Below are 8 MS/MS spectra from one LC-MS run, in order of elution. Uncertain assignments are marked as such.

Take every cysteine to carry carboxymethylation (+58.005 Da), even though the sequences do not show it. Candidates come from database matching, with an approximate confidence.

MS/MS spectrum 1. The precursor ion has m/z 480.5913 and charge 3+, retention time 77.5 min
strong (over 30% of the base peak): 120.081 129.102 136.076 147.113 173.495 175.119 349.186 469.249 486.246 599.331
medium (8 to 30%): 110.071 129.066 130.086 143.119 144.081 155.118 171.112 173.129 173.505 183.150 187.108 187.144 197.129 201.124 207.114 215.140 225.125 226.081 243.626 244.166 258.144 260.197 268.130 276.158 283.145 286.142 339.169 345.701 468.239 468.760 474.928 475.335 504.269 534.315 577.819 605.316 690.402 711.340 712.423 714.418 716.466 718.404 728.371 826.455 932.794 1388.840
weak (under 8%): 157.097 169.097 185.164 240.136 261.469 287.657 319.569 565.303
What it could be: {"[Formyl]-KESLQNLLHSSR": 0.45, "KES[Formyl]LQNLLHSSR": 0.15}
The doubt is over which residue is modified.
Observed mass: 1438.752 Da
Matched peaks, taking the likeliest candidate: a1 (129.102) | y4 (486.246) | y5 (599.331) | b8-NH3^2 (469.249) | y1 (175.119) | y3 (349.186) | immonium H (110.071) | y7 (826.455) | int. SL-CO (173.129) | y4^2 (243.626) | b6 (728.371) | b2 (286.142) | b2-H2O (268.130) | b4-H2O (468.239) | b8-H2O^2 (468.760) | int. SL (201.124) | y6 (712.423) | y9^2 (534.315) | b6-NH3 (711.340) | y10^2 (577.819) | precursor-NH3^3 (474.928) | a2 (258.144) | b1 (157.097)

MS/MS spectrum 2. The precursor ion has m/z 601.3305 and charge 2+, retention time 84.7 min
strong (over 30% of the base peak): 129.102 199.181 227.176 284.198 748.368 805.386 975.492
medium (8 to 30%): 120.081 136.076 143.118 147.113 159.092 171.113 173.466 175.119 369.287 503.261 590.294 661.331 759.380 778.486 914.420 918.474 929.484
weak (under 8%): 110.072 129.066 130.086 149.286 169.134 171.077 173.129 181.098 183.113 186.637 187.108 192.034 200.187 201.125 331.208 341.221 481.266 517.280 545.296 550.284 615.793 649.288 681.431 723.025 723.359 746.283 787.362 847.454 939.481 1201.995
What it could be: {"LLGLGSASGS[Formyl]VGR": 0.85}
Intensity explained: 62%
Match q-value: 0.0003
Observed mass: 1200.646 Da
Order not shown by the fragments: G9-S10, V11-G12
Matched peaks: y9 (805.386) | y11 (975.492) | a2 (199.181) | b3 (284.198) | y8 (748.368) | b2 (227.176) | y7 (661.331) | y6 (590.294) | y1 (175.119) | int. LG-CO (143.118) | y10 (918.474) | y5 (503.261) | int. LG (171.113) | int. LGLG (341.221) | a2+i (200.187) | y3 (331.208) | y9-H2O (787.362)

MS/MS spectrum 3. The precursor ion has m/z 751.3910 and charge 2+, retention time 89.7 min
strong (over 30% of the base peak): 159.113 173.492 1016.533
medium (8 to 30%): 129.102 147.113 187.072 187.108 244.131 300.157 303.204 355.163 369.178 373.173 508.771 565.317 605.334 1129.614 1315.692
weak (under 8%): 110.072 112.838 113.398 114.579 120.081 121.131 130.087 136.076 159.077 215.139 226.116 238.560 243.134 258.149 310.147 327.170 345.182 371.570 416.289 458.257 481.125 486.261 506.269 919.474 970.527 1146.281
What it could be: {"SVGELPS[Formyl]TVESLQK": 0.15, "SVGELPSTVES[Formyl]LQK": 0.15, "SVGELPST[Formyl]VESLQK": 0.05}
The doubt is over which residue is modified.
Observed mass: 1500.767 Da
Matched peaks, taking the likeliest candidate: y9 (1016.533) | a2 (159.113) | y1-H2O (129.102) | b4 (373.173) | b2 (187.108) | b3 (244.131) | int. GEL (300.157) | y9^2 (508.771) | y10 (1129.614) | b4-H2O (355.163) | int. GE (187.072) | y12 (1315.692) | y1 (147.113) | y10^2 (565.317) | int. EL (243.134) | y8 (919.474) | b5 (486.261) | int. GE-CO (159.077) | y4-NH3 (458.257) | b3-H2O (226.116) | y1-NH3 (130.087) | y2-NH3 (258.149) | int. EL-CO (215.139)

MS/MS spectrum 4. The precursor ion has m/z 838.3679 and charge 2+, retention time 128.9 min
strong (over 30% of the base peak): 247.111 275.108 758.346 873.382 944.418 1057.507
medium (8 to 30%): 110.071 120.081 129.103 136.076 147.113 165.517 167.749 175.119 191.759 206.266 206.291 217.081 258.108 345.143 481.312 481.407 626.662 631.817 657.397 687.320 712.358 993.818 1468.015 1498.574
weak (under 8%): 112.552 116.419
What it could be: {"CLSEQIADAYS[Formyl]SFR": 0.45, "CLSEQIADAYSS[Formyl]FR": 0.45}
The doubt is over which residue is modified.
Observed mass: 1674.721 Da
Matched peaks, taking the likeliest candidate: y8 (944.418) | y9 (1057.507) | a2 (247.111) | y6 (758.346) | y7 (873.382) | b2 (275.108) | int. SEQ (345.143) | immonium F (120.081) | y5 (687.320) | y1 (175.119) | int. EQ (258.108) | immonium Y (136.076)

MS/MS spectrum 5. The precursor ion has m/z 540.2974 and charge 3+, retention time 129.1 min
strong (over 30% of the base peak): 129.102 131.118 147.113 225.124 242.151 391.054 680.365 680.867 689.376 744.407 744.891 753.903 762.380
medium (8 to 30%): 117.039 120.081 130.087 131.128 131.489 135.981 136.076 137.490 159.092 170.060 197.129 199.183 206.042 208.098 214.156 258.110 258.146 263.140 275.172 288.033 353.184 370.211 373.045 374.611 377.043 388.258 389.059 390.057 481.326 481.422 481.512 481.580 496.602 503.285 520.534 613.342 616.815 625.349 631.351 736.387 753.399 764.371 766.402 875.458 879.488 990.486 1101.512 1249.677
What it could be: {"IQQLQEILQDLQK with a sodium ion in place of a proton (+21.982 Da) (unlocalised)": 0.90}
Observed mass: 1617.870 Da
Matched peaks: y12-NH3^2 (744.891) | y11-NH3^2 (680.867) | y11^2 (689.376) | b2 (242.151) | y1 (147.113) | y12^2+i (753.903) | y11-H2O^2 (680.365) | b2-NH3 (225.124) | y12-H2O^2 (744.407) | b6 (762.380) | y1-H2O (129.102) | y12^2 (753.399) | y4 (503.285) | y5 (631.351) | y3 (388.258) | a2 (214.156) | y2 (275.172) | y1-NH3 (130.087) | y2-NH3 (258.146) | y10 (1249.677) | b7 (875.458) | y10^2 (625.349) | b3-NH3 (353.184) | b3 (370.211) | y5-H2O (613.342)

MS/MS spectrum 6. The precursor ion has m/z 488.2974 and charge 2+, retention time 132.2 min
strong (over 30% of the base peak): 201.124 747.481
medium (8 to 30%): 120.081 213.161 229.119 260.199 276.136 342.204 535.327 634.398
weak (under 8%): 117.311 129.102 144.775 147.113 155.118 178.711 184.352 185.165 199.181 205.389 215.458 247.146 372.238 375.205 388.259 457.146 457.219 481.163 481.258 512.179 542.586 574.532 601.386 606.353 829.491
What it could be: {"DILINFLK": 0.40}
Observed mass: 974.580 Da
Matched peaks: a2 (201.124) | y6 (747.481) | b2 (229.119) | y5 (634.398) | immonium F (120.081) | y2 (260.199) | b3 (342.204) | int. INF (375.205) | y1-H2O (129.102) | y1 (147.113) | b7 (829.491)

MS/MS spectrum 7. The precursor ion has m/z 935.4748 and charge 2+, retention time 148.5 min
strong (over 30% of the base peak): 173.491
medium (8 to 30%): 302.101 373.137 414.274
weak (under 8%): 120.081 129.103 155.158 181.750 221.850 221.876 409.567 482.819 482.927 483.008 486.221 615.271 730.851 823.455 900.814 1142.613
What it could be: {"[Formyl]-SEGALELADVSNELPGLK": 0.35}
Observed mass: 1868.935 Da
Matched peaks: y4 (414.274) | b4 (373.137) | b3 (302.101) | b5 (486.221) | y11 (1142.613) | b6 (615.271) | y1-H2O (129.103)

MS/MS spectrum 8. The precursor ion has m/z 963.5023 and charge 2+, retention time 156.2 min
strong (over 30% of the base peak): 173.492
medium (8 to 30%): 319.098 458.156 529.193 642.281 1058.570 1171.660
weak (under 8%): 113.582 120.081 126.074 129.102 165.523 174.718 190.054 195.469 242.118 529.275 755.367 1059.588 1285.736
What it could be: {"[Formyl]-DEQGALLLGHELQSFLK": 0.40}
Observed mass: 1924.990 Da
Matched peaks: b5 (529.193) | b4 (458.156) | b6 (642.281) | y9 (1058.570) | y10 (1171.660) | b7 (755.367) | y1-H2O (129.102) | immonium F (120.081)

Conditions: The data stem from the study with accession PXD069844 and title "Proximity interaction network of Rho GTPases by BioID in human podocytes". Species: Homo sapiens. Doxycycline-induced BirA-Rho GTPase, 50 uM biotin 16 h, RIPA lysis, streptavidin pulldown, gel stacking band, trypsin digestion, nanoLC 3 h gradient, Orbitrap Fusion HCD, Mascot search. Recorded for this sample: material: immortalized podocytes, streptavidin pulldown; treatment: BioID bait Cdc42; genotype: wild type. Proteins were digested with trypsin. The data come from Orbitrap Fusion.